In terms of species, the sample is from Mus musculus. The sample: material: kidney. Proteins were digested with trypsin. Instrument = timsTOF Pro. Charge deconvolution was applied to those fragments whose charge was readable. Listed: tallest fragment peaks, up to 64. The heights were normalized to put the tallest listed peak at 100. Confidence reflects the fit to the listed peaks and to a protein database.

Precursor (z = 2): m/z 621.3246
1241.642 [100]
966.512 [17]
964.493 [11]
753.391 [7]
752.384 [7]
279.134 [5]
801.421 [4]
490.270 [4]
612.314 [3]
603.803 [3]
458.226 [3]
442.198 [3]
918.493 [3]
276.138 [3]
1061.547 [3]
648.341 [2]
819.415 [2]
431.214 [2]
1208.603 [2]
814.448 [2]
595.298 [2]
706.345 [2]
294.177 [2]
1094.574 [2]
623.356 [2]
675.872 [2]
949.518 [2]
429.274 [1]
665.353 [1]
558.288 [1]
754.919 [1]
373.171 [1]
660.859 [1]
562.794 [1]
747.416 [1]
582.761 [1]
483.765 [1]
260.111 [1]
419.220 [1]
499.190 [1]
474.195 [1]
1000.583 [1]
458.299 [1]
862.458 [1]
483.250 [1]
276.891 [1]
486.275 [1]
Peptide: FQK(+86.04)SELEFK (confidence 0.90)
Formula: C58H88N12O18 | Calculated mass: 1240.6340 Da | Intensity explained: 68% | Bonds covered: 7 of 8 | Protein match: N-acetylneuraminate-9-phosphate synthase (Nans, Q99J77) | Location: 53-61 | Taxon: Mus musculus | Residues whose order the peaks leave open: F8-K9
Labelled peaks: p+ 1241.642, y7+ 966.512, y6+ 752.384, b6-H2O+ 801.421, b3+ 490.270, p-H2O++ 612.314, b2+ 276.138, b6+ 819.415, internal-K(+86.04)SE 431.214, b5+ 706.345, y2+ 294.177, y8+ 1094.574, y5+ 665.353, y7++ 483.765